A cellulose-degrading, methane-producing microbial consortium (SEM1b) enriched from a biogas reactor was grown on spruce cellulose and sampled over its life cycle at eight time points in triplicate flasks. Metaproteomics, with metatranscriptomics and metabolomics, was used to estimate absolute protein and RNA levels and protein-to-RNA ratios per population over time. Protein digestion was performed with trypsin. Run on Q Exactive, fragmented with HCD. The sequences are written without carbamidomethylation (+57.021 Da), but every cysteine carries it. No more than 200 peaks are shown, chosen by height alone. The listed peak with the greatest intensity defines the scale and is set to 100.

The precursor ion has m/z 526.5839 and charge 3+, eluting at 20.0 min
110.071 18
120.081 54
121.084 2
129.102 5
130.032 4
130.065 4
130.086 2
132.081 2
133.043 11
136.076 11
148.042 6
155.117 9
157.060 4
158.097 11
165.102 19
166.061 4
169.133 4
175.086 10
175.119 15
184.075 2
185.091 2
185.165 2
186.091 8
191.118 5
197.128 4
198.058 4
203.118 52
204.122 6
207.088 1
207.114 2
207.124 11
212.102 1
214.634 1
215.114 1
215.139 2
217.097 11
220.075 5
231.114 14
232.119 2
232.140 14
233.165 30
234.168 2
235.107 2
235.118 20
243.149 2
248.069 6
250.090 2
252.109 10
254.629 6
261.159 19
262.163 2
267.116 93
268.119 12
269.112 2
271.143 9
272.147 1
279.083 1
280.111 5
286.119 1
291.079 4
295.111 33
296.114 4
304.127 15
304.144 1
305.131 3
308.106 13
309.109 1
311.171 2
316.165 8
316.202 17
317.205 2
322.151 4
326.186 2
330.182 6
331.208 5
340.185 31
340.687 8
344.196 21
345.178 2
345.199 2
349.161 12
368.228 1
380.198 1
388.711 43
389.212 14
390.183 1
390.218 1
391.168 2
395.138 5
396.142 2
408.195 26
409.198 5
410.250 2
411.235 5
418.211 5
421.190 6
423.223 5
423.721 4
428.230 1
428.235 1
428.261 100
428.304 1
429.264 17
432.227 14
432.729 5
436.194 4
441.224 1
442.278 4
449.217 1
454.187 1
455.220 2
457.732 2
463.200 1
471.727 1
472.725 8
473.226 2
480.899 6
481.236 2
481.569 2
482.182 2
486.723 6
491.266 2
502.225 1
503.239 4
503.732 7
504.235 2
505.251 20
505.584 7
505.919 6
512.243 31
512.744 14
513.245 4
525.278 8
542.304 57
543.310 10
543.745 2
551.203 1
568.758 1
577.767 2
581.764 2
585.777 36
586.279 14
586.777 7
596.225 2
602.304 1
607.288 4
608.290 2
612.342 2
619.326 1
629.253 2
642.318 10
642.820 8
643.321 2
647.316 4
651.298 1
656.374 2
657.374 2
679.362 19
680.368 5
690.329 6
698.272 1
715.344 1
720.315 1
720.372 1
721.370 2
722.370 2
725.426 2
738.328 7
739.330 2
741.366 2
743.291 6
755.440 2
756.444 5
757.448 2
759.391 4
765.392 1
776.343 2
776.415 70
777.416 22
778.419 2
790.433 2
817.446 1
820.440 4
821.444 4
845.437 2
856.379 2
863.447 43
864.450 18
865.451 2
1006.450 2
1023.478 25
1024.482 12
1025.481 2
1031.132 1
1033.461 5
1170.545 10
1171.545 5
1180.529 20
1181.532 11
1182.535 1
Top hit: M[+15.9949]FIFCSPHNPVGR
Confidence: near certain, 99%
Close rivals: none found
Modifications: oxidation on M1
Chemical formula: C70H104N20O18S2
Calculated mass: 1576.7279 Da
Error: +1.3 ppm
Matched intensity: 73%
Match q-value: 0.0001
Assigned peaks:
110.071: immonium H
120.081: immonium F
121.084: immonium F isotope
133.043: immonium C(cam)
169.133: int. PV-CO
175.119: y1
185.091: int. SP
197.128: int. PV
207.124: int. PH-CO
212.102: int. NP
214.634: y4++
215.114: y2-NH3
220.075: int. CS-CO
231.114: b2-CH4SO
232.119: b2-CH4SO isotope
232.140: y2
233.165: int. FI-CO
234.168: int. FI-CO isotope
235.118: int. PH
248.069: int. CS
252.109: int. HN
261.159: int. FI
262.163: int. FI isotope
267.116: a2
268.119: a2 isotope
280.111: int. FC-CO
295.111: b2
296.114: b2 isotope
308.106: int. FC
309.109: int. FC isotope
311.171: int. NPV
322.151: int. SPH
331.208: y3
340.185: y6++
340.687: y6++ isotope
344.196: b3-CH4SO
345.199: b3-CH4SO isotope
349.161: int. PHN
380.198: a3
388.711: y7++
389.212: y7++ isotope
390.183: b3-H2O
395.138: int. FCS
396.142: int. FCS isotope
408.195: b3
409.198: b3 isotope
410.250: y4-H2O
411.235: y4-NH3
421.190: int. IFC
423.223: y8-H2O++
423.721: y8-H2O++ isotope
428.261: y4
429.264: y4 isotope
432.227: y8++
432.729: y8++ isotope
436.194: int. SPHN
482.182: int. CSPH
491.266: b4-CH4SO
503.239: y9-H2O++
503.732: y9-NH3++
504.235: y9-NH3++ isotope
505.251: precursor-CH4SO+++
505.584: precursor-CH4SO+++ isotope
505.919: precursor-CH4SO+++ 2nd isotope
512.243: y9++
512.744: y9++ isotope
513.245: y9++ 2nd isotope
542.304: y5
543.310: y5 isotope
585.777: y10++
586.279: y10++ isotope
586.777: y10++ 2nd isotope
602.304: int. PHNPVG
642.318: y11++
642.820: y11++ isotope
643.321: y11++ 2nd isotope
651.298: b5-CH4SO
679.362: y6
680.368: y6 isotope
738.328: b6-CH4SO
739.330: b6-CH4SO isotope
759.391: y7-NH3
776.415: y7
777.416: y7 isotope
778.419: y7 2nd isotope
845.437: y8-H2O
863.447: y8
864.450: y8 isotope
865.451: y8 2nd isotope
1006.450: y9-NH3
1023.478: y9
1024.482: y9 isotope
1025.481: y9 2nd isotope
1170.545: y10
1171.545: y10 isotope